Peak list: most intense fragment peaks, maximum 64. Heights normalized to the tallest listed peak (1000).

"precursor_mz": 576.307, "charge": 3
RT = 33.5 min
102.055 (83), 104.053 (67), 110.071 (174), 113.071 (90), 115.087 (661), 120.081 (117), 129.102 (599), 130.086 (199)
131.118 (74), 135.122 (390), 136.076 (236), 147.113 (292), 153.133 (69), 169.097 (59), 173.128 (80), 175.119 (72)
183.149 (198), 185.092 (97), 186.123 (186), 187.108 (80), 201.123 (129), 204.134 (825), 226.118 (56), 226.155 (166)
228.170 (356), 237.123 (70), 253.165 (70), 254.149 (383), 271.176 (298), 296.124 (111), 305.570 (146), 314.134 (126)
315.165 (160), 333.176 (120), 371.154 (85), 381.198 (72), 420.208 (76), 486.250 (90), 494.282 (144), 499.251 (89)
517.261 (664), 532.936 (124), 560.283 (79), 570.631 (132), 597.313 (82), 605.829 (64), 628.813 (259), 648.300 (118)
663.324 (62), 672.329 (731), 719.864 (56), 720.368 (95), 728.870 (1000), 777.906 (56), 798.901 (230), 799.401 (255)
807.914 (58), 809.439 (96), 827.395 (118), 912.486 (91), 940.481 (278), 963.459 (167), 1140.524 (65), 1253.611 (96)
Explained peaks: 147.11 [y(1)], 204.13 [y(2)], 333.18 [y(3)], 420.21 [y(4)], 517.26 [y(5)], 648.30 [y(6)], 963.46 [y(9)], 560.28 [y(10)++], 628.81 [y(11)++], 672.33 [y(12)++], 728.87 [y(13)++], 486.25 [y(13)+++], 271.18 [b(2)], 605.83 [b(10)++], 129.10 [y(1)-H2O], 130.09 [y(1)-NH3], 186.12 [y(2)-H2O], 187.11 [y(2)-NH3], 315.17 [y(3)-H2O], 499.25 [y(5)-H2O], 663.32 [y(12)-H2O++], 719.86 [y(13)-H2O++], 798.90 [y(14)-NH3++], 253.17 [b(2)-H2O], 254.15 [b(2)-NH3], 597.31 [b(10)-NH3++], 570.63 [precursor-NH3+++], 169.10 [internal-PA], 173.13 [internal-LS-CO], 185.09 [internal-PS], 201.12 [internal-LS], 296.12 [internal-PSE-H2O], 314.13 [internal-PSE], 371.15 [internal-PSEG], 381.20 [internal-SHR], 494.28 [internal-LSHR], 102.06 [immonium E], 104.05 [immonium M], 110.07 [immonium H], 120.08 [immonium F], 720.37 [y(13)-H2O++ M+1], 799.40 [y(14)-NH3++ M+1]
Possible peptides:
- LR(cit)LSHRPAFMPSEGK - 0.90
Elemental formula: C76H123N23O21S; Backbone bonds with an ion: 11 of 14; Protein match: Alpha-actinin-3 (Actn3, O88990); Species: Mus musculus

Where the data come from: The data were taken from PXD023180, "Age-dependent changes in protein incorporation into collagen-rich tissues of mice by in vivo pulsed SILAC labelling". organism=Mus musculus. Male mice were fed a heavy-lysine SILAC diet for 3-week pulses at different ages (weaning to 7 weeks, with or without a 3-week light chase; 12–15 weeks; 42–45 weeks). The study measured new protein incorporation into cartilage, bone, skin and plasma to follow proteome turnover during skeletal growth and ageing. The protease here was trypsin. Fragmentation by HCD.